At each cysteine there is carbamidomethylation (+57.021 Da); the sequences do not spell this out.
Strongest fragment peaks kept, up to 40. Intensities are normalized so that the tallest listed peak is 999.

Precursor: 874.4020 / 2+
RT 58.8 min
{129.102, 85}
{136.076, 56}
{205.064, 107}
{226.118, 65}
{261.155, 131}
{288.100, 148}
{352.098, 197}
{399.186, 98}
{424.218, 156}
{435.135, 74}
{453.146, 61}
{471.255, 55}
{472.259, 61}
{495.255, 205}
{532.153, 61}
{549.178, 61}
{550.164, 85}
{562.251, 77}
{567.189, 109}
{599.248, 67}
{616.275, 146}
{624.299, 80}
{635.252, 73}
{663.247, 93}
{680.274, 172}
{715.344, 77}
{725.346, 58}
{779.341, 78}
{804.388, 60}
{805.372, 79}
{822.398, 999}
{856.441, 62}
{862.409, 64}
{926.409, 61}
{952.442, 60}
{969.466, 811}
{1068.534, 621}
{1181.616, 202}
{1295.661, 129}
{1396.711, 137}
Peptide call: M[+15.9949]GM[+15.9949]TNIVFPTEAYNK
Probability correct: 0.99
Protein's organism: Segatella baroniae
Observed mass: 1746.789 Da
Interpreted peaks:
129.102	y1-H2O
136.076	immonium Y
205.064	b2
261.155	y2
288.100	b3-CH4SO
352.098	b3
399.186	internal-PTEA
424.218	y3
435.135	b4-H2O
453.146	b4
495.255	y4
549.178	b5-H2O
550.164	b5-NH3
562.251	internal-PTEAY
567.189	b5
616.275	b6-CH4SO
624.299	y5
663.247	b6-NH3
680.274	b6
715.344	b7-CH4SO
725.346	y6
779.341	b7
804.388	y7-H2O
805.372	y7-NH3
822.398	y7
862.409	b8-CH4SO
926.409	b8
952.442	y8-NH3
969.466	y8
1068.534	y9
1181.616	y10
1295.661	y11
1396.711	y12

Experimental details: The origin of the sample is Segatella baroniae B14. Sample details: strain: B14; material: cells; medium: M2-B. For digestion, trypsin was used. Instrument: Q Exactive HF; fragmentation: HCD.